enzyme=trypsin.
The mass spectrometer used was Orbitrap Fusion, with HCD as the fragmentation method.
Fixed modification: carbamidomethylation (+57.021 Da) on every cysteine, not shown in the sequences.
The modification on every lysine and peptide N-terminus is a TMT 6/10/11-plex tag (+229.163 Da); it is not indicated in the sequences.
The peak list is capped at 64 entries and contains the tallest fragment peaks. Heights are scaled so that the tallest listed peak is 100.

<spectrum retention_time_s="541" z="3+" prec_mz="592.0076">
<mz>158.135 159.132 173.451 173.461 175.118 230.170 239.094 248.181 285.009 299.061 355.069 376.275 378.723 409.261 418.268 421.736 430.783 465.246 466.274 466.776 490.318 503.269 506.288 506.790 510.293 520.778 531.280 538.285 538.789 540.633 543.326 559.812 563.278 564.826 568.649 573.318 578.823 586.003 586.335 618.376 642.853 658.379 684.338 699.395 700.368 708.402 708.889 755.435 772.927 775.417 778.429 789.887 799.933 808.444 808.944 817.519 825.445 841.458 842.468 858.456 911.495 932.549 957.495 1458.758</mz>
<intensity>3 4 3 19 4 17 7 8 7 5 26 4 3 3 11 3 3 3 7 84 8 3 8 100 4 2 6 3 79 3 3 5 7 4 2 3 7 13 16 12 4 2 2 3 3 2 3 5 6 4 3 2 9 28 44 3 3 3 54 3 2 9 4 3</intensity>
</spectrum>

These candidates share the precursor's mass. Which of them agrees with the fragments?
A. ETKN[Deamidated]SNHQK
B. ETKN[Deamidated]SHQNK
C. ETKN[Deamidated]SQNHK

The answer is B, ETKN[Deamidated]SHQNK. Matched ions (b and y): 11 for A, 15 for B and 11 for C.

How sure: 0.99
Peak labels:
- 376.275: y1
- 490.318: y2
- 618.376: y3
- 755.435: y4
- 842.468: y5
- 421.736: y5^2
- 957.495: y6
- 708.402: y8^2
- 817.519: b3
- 409.261: b3^2
- 932.549: b4
- 466.776: b4^2
- 510.293: b5^2
- 578.823: b6^2
- 642.853: b7^2
- 825.445: y5-NH3
- 699.395: y8-H2O^2
- 586.003: precursor-H2O^3
- 586.335: precursor-NH3^3
- 230.170: whole tag